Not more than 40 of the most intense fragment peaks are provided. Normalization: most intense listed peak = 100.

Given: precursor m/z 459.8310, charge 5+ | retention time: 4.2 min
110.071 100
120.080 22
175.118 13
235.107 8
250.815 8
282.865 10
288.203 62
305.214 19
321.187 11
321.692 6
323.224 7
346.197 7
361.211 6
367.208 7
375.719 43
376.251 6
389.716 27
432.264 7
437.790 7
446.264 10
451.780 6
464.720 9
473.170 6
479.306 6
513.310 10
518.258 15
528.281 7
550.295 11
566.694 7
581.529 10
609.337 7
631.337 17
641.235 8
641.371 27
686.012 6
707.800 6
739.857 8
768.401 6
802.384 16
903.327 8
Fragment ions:
  175.12 y(1)
  288.20 y(2)
  518.26 y(4)
  631.34 y(5)
  768.40 y(6)
  464.72 y(7)(2+)
  376.25 b(1)
  513.31 b(2)
  641.37 b(3)
  321.19 b(3)(2+)
  389.72 b(4)(2+)
  446.26 b(5)(2+)
  110.07 imm H
  120.08 imm F
  305.21 tag ion
Best match: [+304.2071]-AHQHLVDFDC[+57.0215]HLDDIR (confidence 0.99)
Precursor mass error: -0.0 ppm
Intensity explained: 61%
Cleavages seen: 11 of 15
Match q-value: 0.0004
Source protein: ER membrane protein complex subunit 9 (EMC9, Q9Y3B6)
Species: Homo sapiens
Observed mass: 2294.119 Da
Stretches of unproven order: V6-D9

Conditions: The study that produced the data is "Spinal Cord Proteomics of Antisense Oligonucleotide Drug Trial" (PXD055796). Sample origin: Homo sapiens. Recorded for this sample: run type: fraction series; material: spinal cord tissue; extract: high-pH reversed-phase peptide fraction; fraction: 60. The digest was prepared with trypsin. Setup: Orbitrap Astral, HCD.